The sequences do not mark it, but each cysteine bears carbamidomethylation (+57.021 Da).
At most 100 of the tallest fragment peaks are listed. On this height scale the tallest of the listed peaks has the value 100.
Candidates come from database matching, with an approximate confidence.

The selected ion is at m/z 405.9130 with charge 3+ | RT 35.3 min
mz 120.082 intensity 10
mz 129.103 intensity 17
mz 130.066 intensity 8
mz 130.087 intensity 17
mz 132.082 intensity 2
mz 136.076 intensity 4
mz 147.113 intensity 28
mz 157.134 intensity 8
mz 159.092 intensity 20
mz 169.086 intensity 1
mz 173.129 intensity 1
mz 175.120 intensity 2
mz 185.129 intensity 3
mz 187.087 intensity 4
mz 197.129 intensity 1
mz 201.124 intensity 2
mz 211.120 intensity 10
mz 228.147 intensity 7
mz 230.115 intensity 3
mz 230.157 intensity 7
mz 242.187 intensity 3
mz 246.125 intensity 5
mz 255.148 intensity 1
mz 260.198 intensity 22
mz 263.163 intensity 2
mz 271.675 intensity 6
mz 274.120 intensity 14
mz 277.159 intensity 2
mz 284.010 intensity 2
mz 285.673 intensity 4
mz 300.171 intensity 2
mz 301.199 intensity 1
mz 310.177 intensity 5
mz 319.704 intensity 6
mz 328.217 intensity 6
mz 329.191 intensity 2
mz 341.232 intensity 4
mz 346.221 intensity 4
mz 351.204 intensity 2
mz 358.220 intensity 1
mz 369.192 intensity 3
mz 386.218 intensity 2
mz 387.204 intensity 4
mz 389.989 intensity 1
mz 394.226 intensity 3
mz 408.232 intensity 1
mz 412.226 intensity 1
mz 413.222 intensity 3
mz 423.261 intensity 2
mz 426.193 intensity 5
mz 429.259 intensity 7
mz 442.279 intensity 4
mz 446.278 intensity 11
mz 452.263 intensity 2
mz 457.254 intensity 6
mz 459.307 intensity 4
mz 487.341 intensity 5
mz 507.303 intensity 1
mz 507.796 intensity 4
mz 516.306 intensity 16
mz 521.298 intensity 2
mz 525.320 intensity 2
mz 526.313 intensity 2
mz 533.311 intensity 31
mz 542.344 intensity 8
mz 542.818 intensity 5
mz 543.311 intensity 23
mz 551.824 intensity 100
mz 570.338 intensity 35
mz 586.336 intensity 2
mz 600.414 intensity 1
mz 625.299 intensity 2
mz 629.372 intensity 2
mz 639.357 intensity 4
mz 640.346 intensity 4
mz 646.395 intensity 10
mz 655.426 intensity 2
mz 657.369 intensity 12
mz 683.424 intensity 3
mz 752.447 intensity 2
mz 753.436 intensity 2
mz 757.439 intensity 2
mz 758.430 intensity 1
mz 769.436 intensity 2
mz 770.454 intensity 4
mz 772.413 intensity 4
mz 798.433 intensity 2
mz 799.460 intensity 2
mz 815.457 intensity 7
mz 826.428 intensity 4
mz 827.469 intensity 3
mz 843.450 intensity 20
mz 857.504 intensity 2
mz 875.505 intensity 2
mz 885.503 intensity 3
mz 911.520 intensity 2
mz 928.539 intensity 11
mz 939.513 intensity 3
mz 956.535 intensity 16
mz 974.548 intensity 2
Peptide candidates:
* LARTQLSWLK (confidence 99%)
Chemical formula: C56H94N16O14 | Monoisotopic mass: 1214.7135 Da | Precursor error: +3.0 ppm | Explained intensity: 70% | Protein: Tartrate-resistant acid phosphatase type 5 (ACP5, P13686) | Organism: Homo sapiens
Interpreted peaks:
129.103	y1-H2O+
130.087	y1-NH3+
147.113	y1+
157.134	a2+
159.092	Imm-W
173.129	int LS-CO
185.129	b2+
201.124	int LS
228.147	int AR
230.115	int TQ
242.187	y2-H2O+
246.125	int SW-CO
260.198	y2+
274.120	int SW
277.159	b5-NH3++
285.673	b5++
300.171	int WL
341.232	b3+
369.192	int LSW-H2O
386.218	int RTQ
387.204	int LSW
442.279	b4+
446.278	y3+
457.254	int ARTQ
507.303	y8-H2O++
507.796	y8-NH3++
516.306	y8++
526.313	b9-H2O++
533.311	y4+
542.344	a5+
542.818	y9-H2O++
543.311	y9-NH3++
551.824	y9++
570.338	b5+
629.372	y5-NH3+
646.395	y5+
655.426	a6+
683.424	b6+
752.447	b7-H2O+
753.436	b7-NH3+
770.454	b7+
875.505	y7+
928.539	a8+
939.513	b8-NH3+
956.535	b8+

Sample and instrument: This one is from Homo sapiens. The peptides result from digestion with trypsin. Ion dissociation was performed by HCD.